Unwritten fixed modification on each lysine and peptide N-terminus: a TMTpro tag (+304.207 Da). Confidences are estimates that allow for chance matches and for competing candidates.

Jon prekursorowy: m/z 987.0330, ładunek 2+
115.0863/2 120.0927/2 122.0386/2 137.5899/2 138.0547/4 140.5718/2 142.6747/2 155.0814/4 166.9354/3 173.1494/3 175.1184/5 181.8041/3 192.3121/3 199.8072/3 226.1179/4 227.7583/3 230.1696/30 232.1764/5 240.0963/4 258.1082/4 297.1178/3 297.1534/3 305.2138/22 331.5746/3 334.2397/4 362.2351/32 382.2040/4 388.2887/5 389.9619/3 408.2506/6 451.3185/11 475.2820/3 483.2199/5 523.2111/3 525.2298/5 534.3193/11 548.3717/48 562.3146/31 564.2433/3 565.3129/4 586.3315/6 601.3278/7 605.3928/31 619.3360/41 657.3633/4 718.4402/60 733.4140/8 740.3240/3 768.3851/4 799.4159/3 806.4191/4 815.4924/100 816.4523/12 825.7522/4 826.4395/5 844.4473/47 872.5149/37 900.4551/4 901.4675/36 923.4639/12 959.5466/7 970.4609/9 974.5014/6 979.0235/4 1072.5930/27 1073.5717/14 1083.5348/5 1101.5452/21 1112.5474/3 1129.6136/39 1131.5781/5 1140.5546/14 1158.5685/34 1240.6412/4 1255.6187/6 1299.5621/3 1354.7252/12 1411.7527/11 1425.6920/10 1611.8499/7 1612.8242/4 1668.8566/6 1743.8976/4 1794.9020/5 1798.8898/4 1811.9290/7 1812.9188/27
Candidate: GP[Oxidation]SGPQGP[Oxidation]SGPP[Oxidation]GPK (0.90)
Theoretical neutral mass: 1972.0511 Da | Precursor mass error: +0.2 ppm | Intensity explained: 74% | Bond coverage: 13 of 14 | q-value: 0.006 | From protein: Collagen alpha-1(I) chain (Col1a1, P11087) | Protein positions: 405-419 | Taxon: Mus musculus | Measured neutral mass: 1972.051 Da | Order taken from the database: P5-Q6
Peak annotations: 155.08 (int GP), 226.12 (int PQ), 240.10 (int P[Oxidation]SG-H2O), 258.11 (int P[Oxidation]SG), 305.21 (intact tag), 334.24 (a1), 362.24 (b1), 451.32 (y1), 475.28 (b2), 483.22 (int P[Oxidation]SGPQ), 525.23 (int P[Oxidation]SGPP[Oxidation]G), 534.32 (a3), 548.37 (y2), 562.31 (b3), 565.31 (y9^2), 601.33 (b4-H2O), 605.39 (y3), 619.34 (b4), 718.44 (y4), 806.42 (y14^2), 815.49 (y5), 816.45 (a6), 826.44 (b6-H2O), 844.45 (b6), 872.51 (y6), 901.47 (b7), 959.55 (y7), 1072.59 (y8), 1083.53 (b9-H2O), 1101.55 (b9), 1129.61 (y9), 1140.55 (b10-H2O), 1158.57 (b10), 1240.64 (y10-NH3), 1255.62 (b11), 1354.73 (y11), 1411.75 (y12), 1425.69 (b13)

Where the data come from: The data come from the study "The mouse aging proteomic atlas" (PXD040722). In terms of species, the sample is from Mus musculus. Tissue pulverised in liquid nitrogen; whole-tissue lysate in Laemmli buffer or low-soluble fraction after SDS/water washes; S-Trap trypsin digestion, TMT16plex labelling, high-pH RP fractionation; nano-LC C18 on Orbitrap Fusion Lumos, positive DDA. Sample conditions: strain: C57BL/6J; genotype: wild type; mixed in run: ages 6, 15, 24 and 30 months. The protein sample was treated with trypsin for digestion. The experiment used Orbitrap Fusion Lumos as its mass spectrometer.